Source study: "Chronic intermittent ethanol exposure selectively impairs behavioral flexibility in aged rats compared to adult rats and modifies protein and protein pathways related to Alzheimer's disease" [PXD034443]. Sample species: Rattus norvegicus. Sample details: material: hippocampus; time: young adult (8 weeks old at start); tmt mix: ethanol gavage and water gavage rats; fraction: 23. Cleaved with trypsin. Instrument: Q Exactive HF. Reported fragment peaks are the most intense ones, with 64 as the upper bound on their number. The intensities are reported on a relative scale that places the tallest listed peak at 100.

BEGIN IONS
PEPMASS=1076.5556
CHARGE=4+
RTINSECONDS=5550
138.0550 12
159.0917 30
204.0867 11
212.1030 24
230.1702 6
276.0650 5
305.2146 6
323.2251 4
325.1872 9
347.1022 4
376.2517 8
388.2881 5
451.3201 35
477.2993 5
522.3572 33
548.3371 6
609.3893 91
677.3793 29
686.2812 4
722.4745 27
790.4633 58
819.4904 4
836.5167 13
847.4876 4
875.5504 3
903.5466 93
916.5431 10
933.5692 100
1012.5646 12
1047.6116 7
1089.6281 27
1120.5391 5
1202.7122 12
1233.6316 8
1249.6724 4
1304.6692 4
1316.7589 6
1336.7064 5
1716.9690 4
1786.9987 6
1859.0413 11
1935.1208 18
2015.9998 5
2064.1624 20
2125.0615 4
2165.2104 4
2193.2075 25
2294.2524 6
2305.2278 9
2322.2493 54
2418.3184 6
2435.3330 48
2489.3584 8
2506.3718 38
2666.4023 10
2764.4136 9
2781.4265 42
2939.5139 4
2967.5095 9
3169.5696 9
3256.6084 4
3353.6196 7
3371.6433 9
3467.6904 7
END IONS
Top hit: [TMTpro]-ATAELIWLNGK[TMTpro]EEEELAC[Carbamidomethyl]DWSDSNPNISAK[TMTpro], 0.99
Modified residues: a TMTpro tag on the N-terminus, a TMTpro tag on K11, carbamidomethylation on C18 and a TMTpro tag on K30
Matched intensity: 90%
Source protein: Microtubule-actin cross-linking factor 1 (Macf1, D3ZHV2)
Taxon: Rattus norvegicus
Precursor neutral mass: 4302.193 Da
Fragment assignments:
imm. W 159.0917
internal NP 212.1030
internal C[Carbamidomethyl]D 276.0650
whole tag 305.2146
internal PNI 325.1872
internal AC[Carbamidomethyl]D 347.1022
b1+ 376.2517
y1+ 451.3201
b2+ 477.2993
y2+ 522.3572
b3+ 548.3371
y3+ 609.3893
b4+ 677.3793
y4+ 722.4745
b5+ 790.4633
y5-NH3+ 819.4904
y5+ 836.5167
a6+ 875.5504
b6+ 903.5466
y6-NH3+ 916.5431
y6+ 933.5692
y7+ 1047.6116
b7+ 1089.6281
b8+ 1202.7122
y9+ 1249.6724
b9+ 1316.7589
y10+ 1336.7064
b12+ 1935.1208
b13+ 2064.1624
a14+ 2165.2104
b14+ 2193.2075
a15+ 2294.2524
b15-NH3+ 2305.2278
b15+ 2322.2493
b16-NH3+ 2418.3184
b16+ 2435.3330
b17-NH3+ 2489.3584
b17+ 2506.3718
b18+ 2666.4023
b19-NH3+ 2764.4136
b19+ 2781.4265
a20+ 2939.5139
b20+ 2967.5095
b22+ 3169.5696
b23+ 3256.6084
b24-NH3+ 3353.6196
b25+ 3467.6904